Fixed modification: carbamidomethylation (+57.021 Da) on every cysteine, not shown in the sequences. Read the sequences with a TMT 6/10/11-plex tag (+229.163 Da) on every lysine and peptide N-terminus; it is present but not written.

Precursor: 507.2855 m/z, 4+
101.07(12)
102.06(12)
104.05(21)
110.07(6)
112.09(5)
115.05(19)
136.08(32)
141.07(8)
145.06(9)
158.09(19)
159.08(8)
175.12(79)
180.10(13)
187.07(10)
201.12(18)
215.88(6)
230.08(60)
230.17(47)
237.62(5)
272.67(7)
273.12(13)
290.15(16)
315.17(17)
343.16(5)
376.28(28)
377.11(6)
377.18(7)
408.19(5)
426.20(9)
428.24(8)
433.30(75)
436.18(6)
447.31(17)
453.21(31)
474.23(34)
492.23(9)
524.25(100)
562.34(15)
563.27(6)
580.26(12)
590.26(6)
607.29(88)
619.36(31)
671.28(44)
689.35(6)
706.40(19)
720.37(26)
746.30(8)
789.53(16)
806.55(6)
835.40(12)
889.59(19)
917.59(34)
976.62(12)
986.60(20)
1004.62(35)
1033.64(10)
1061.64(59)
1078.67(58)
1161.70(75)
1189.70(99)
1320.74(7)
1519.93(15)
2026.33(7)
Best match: KTTQSGQMSGEGK [secure]
Elemental formula: C76[13C]12H151N20[15N]3O28S; Calculated monoisotopic mass: 2025.1133 Da; Precursor mass error: -0.2 ppm; Share of listed intensity explained: 44%; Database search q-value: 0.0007; Protein: Cleavage and polyadenylation specificity factor subunit 6 (CPSF6, Q16630); Location: 173-185; Species: Homo sapiens; Measured neutral mass: 2025.113 Da; Stretches of unproven order: K1-T3
Annotated peaks: 101.07 = immonium Q | 102.06 = immonium E | 104.05 = immonium M | 230.17 = whole tag | 272.67 = y(3)-H2O++ | 273.12 = int(QSG) | 376.28 = y(1)+ | 433.30 = y(2)+ | 562.34 = y(3)+ | 619.36 = y(4)+ | 706.40 = y(5)+ | 789.53 = b(3)+ | 889.59 = a(4)+ | 917.59 = b(4)+ | 976.62 = a(5)+ | 986.60 = b(5)-H2O+ | 1004.62 = b(5)+ | 1033.64 = a(6)+ | 1061.64 = b(6)+ | 1161.70 = a(7)+ | 1189.70 = b(7)+ | 1320.74 = b(8)+

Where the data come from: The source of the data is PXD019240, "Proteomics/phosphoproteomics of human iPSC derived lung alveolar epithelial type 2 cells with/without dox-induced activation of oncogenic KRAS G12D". Biological source: Homo sapiens. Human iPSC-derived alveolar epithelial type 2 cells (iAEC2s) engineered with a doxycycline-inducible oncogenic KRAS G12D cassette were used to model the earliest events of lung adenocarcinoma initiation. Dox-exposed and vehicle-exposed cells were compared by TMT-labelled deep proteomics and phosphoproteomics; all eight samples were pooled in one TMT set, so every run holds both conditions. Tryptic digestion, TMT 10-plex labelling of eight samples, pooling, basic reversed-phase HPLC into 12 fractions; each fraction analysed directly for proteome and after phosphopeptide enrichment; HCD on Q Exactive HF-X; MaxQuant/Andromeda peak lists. Conditions of this sample: strain: iPSC line with NKX2-1 GFP and SFTPC tdTomato reporters; material: iPSC-derived alveolar epithelial type 2 cells; genotype: doxycycline-inducible KRAS G12D in AAVS1; extract: whole proteome; tmt mix: doxycycline vs vehicle. Cleaved with trypsin. The experiment used Q Exactive HF-X as its mass spectrometer. The peak lists were processed by MaxQuant, which moves fragments of known charge to their 1+ m/z.